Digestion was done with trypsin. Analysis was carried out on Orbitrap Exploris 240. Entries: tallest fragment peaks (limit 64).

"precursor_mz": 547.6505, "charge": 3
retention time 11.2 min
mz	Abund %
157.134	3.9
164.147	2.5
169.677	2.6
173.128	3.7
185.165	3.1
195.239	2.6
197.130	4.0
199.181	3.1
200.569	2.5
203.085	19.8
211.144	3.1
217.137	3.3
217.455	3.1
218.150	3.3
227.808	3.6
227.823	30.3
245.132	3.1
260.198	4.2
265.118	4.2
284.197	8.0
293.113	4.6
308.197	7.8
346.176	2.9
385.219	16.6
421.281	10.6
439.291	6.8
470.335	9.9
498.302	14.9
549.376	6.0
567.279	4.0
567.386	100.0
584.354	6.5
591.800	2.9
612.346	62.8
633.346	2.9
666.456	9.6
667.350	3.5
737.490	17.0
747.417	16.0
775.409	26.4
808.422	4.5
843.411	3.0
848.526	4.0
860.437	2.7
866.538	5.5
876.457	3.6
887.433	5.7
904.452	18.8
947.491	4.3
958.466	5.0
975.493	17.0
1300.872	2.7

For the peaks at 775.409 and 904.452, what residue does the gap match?
The residue mass of glutamate (E) is 129.043, which matches the gap of 129.043.

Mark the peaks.
260.198 -> y2, 470.335 -> y4, 567.386 -> y5, 284.197 -> y5²⁺, 666.456 -> y6, 737.490 -> y7, 866.538 -> y8, 385.219 -> b3, 498.302 -> b4, 612.346 -> b5, 775.409 -> b6, 904.452 -> b7, 975.493 -> b8, 848.526 -> y8-H2O, 887.433 -> b7-NH3, 958.466 -> b8-NH3, 584.354 -> a5, 747.417 -> a6, 876.457 -> a7, 947.491 -> a8, 197.130 -> VP internal, 211.144 -> PL internal, 265.118 -> YE-CO internal, 293.113 -> YE internal, 308.197 -> PPL internal, 421.281 -> PPLL internal

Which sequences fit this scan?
{"RVEINYEAVPPLLK": "99%"}

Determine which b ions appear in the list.
b3, b4, b5, b6, b7 and b8.

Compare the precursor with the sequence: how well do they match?
The calculated m/z equals 547.6505; accordingly, the error equals 0.0 ppm.

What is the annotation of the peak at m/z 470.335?
The peak at m/z 470.335 belongs to y4, i.e. the last 4 residues (PLLK), charge 1+.

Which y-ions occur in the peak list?
y2, y4, y5, y6, y7 and y8.